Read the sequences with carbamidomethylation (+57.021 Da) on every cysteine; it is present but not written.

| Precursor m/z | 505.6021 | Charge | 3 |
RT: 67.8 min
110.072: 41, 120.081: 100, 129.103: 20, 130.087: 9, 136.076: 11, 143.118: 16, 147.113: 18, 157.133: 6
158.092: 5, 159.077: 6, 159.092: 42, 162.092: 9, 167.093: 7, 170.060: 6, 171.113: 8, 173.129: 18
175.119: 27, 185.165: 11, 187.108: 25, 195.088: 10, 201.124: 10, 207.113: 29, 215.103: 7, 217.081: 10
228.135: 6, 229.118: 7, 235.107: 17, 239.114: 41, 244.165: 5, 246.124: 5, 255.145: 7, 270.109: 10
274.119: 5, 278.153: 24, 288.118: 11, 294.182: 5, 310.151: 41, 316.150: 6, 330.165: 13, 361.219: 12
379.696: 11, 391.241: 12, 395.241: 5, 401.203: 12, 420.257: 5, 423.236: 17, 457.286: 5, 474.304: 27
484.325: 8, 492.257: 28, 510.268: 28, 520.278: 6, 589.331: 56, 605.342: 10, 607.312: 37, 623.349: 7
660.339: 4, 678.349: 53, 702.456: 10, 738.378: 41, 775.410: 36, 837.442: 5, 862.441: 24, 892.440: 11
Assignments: y1+ +K at 147.11, y2+ +M at 278.15, y3+ +L at 391.24, y4+ +E at 520.28, y5+ +S at 607.31, y6+ +A at 678.35, y8+ +DV at 892.44, b2+ +TH at 239.11, b3+ +A at 310.15, b4+ +L at 423.24, b5+ +S at 510.27, b6+ +I at 623.35, b7+ +D at 738.38, b8+ +V at 837.44, y1-H2O+ at 129.10, y1-NH3+ at 130.09, y6-H2O+ at 660.34, b5-H2O+ at 492.26, b6-H2O+ at 605.34, a4+ at 395.24, int. ASE-H2O at 270.11, int. ASE at 288.12, int. SID at 316.15, int. SEL at 330.17, int. ASEL at 401.20, immonium H at 110.07
Possible identities:
1. THALSIDVASELMK	high
Modified residues: none | Precursor mass error: +2.3 ppm | Species: Myxococcus xanthus | Order not fixed by the main ion series: T1-H2
Likely co-fragmented peptide: FSWDISVR (2+, m/z 505.26): y1+ at 175.12, b2+ at 235.11, y3+ at 361.22, y4+ at 474.30, y5+ at 589.33, y6+ at 775.41, y7+ at 862.44

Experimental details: Sample source (organism): Myxococcus xanthus DK 1622. Sample conditions: strain: DK1622 derivative. Peptides were produced with trypsin as the protease. Mass spectrometer: Q Exactive.